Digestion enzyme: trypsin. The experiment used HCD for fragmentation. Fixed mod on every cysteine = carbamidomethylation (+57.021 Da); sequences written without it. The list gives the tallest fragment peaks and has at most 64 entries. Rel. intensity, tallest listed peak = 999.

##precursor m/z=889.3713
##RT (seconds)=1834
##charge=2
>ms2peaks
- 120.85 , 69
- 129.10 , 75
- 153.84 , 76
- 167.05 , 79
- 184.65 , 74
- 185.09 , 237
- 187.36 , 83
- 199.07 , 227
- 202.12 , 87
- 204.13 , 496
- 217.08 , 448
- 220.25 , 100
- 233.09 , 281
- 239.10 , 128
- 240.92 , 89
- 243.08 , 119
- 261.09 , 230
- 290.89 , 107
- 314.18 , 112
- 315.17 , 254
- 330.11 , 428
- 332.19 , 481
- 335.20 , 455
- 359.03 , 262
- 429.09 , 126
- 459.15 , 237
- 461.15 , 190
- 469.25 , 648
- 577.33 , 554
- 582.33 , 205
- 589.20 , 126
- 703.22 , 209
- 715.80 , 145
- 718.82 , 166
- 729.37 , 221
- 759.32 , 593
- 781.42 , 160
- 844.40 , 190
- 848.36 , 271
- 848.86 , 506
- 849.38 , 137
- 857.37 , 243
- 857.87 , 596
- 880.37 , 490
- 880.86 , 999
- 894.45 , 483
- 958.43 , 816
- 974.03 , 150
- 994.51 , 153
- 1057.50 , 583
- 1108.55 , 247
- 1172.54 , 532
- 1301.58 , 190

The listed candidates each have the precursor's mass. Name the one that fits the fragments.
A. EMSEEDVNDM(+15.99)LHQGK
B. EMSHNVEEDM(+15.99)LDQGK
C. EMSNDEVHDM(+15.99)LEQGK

Chosen: A (EMSEEDVNDM(+15.99)LHQGK). For the b and y ions, the match counts are 13 for A, 5 for B and 5 for C.

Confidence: almost certain
Fragment assignments: y(2) at 204.13, y(3) at 332.19, y(4) at 469.25, y(5) at 582.33, y(6) at 729.37, y(7) at 844.40, y(8) at 958.43, y(9) at 1057.50, y(10) at 1172.54, y(11) at 1301.58, y(12) 2+ at 715.80, y(13) 2+ at 759.32, b(2) at 261.09, y(1)-H2O at 129.10, y(3)-H2O at 314.18, y(3)-NH3 at 315.17, b(2)-H2O at 243.08, b(3)-H2O at 330.11, b(4)-H2O at 459.15, b(6)-H2O at 703.22, a(2) at 233.09, precursor-CH4SO 2+ at 857.37, precursor-H2O 2+ at 880.37, precursor-NH3 2+ at 880.86, internal SE-H2O at 199.07, internal SE at 217.08, internal SEED at 461.15